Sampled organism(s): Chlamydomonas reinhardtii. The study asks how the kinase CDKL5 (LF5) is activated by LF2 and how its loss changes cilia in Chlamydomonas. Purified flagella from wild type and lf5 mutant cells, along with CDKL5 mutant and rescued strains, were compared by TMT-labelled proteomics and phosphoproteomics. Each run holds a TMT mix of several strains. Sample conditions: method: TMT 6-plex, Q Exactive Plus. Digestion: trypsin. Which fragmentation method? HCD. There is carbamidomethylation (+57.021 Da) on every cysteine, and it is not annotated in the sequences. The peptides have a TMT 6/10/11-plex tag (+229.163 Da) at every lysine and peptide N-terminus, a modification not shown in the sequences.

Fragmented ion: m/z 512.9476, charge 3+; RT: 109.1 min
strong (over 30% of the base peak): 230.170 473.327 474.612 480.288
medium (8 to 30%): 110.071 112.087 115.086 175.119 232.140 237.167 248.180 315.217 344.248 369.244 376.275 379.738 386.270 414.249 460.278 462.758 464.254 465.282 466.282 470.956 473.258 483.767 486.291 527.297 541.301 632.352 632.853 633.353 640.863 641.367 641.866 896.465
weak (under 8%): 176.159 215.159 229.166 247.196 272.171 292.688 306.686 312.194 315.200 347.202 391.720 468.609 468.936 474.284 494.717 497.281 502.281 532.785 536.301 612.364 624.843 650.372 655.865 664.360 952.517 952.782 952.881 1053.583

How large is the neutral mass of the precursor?
That works out to 1535.821 Da: (m/z − 1.00728) × 3.

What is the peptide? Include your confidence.
RPES(+79.97)ERPK, 0.99

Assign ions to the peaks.
Imm-R-NH3 at 112.087, whole tag at 230.170, y2++ at 237.167, b3++ at 306.686, y3++ at 315.217, y1+ at 376.275, y4++ at 379.738, b1+ at 386.270, y5-H3PO4++ at 414.249, y2+ at 473.327, parent-H3PO4+++ at 480.288, b6-H3PO4++ at 483.767, y7-H3PO4++ at 527.297, b3+ at 612.364, y7-H3PO4+ at 1053.583

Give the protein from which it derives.
Uncharacterized protein (CHLRE_01g018750v5, A0A2K3E5X0), residues 57 to 64.